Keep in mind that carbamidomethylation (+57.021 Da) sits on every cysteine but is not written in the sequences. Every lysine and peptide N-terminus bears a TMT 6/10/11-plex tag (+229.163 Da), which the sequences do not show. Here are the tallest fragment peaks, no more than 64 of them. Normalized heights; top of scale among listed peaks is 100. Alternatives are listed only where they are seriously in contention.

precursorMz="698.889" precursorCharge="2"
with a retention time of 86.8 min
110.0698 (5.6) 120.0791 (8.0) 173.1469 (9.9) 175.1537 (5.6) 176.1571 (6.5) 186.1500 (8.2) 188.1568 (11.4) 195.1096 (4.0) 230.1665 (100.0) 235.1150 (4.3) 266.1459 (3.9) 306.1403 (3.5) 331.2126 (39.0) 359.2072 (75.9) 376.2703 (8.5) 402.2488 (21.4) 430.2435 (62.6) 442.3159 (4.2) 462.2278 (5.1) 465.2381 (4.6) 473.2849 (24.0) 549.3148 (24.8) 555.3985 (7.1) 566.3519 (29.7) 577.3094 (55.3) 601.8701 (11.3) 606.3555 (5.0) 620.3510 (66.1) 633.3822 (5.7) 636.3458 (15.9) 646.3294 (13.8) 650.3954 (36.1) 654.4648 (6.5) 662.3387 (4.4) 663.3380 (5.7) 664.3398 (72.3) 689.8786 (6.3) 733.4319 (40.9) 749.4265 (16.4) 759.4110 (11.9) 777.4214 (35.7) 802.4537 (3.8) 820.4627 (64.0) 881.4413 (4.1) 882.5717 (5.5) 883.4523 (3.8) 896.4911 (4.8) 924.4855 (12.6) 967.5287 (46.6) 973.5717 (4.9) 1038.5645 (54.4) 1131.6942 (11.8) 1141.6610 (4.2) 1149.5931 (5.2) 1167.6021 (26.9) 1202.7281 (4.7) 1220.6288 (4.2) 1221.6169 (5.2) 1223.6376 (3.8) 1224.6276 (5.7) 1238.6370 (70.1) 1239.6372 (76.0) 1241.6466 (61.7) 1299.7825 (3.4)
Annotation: y_1 +K 376.27, y_2 +D[-18.0106] 473.28, y_3 +F 620.35, y_4 +L 733.43, y_5 +S 820.46, y_6 +F 967.53, y_7 +A 1038.56, b_1 +E 359.21, b_2 +A 430.24, b_3 +F 577.31, b_4 +S 664.34, b_5 +L 777.42, b_6 +F 924.49, y_5-H2O 802.45, b_4-H2O 646.33, b_5-H2O 759.41, a_1 331.21, a_2 402.25, a_3 549.31, a_4 636.35, a_5 749.43, a_6 896.49, precursor-H2O 2+ 689.88, AFS internal 306.14, immonium F 120.08, tag ion 230.17
Likeliest peptide: EAFSLFD[-18.0106]K
Confidence in the match: 90%
Modified residues: dehydration on D7 | Chemical formula: C61[13C]8H103N11[15N]2O17 | Theoretical neutral mass: 1395.7804 Da | Bonds covered: 7 of 7 | Precursor neutral mass: 1395.763 Da

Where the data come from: This one is from Mus musculus. Experimental condition: run type: fraction series; material: striatum; mixed conditions: vehicle + L-dopa and sitagliptin + L-dopa; fraction: fraction 07. Peptides were generated by digestion with trypsin. The spectra come from Orbitrap Exploris 240, and fragmentation was by HCD.